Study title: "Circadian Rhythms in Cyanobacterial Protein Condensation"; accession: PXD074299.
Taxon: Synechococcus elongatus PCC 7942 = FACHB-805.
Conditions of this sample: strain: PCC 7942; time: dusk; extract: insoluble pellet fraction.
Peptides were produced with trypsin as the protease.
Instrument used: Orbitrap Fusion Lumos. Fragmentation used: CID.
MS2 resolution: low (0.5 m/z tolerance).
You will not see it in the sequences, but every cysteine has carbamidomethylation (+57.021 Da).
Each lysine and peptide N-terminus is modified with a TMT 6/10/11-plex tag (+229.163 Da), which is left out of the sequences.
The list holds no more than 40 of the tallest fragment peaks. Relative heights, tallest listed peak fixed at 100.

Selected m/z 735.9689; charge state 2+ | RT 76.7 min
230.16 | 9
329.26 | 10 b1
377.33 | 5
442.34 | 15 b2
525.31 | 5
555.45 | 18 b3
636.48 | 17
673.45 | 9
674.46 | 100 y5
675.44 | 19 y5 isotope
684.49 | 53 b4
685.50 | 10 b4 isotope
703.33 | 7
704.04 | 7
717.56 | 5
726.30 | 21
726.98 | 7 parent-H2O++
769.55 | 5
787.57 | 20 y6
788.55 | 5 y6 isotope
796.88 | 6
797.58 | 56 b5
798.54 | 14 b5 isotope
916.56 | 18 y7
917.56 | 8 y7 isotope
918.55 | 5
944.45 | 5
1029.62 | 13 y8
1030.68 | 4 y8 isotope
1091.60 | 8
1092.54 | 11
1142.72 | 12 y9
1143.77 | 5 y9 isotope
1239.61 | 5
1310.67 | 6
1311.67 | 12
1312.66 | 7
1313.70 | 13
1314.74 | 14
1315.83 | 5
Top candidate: VLIEIPGGSK
Certainty: high
Monoisotopic mass: 1469.9223 Da; Precursor error: +0.6 ppm; Share of listed intensity explained: 67%; Bonds covered: 5 of 9; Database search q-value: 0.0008; Protein: Inorganic pyrophosphatase (ppa, Q31NF6); Protein positions: 17-26; Precursor neutral mass: 1469.923 Da; Termini: one end was not made by the enzyme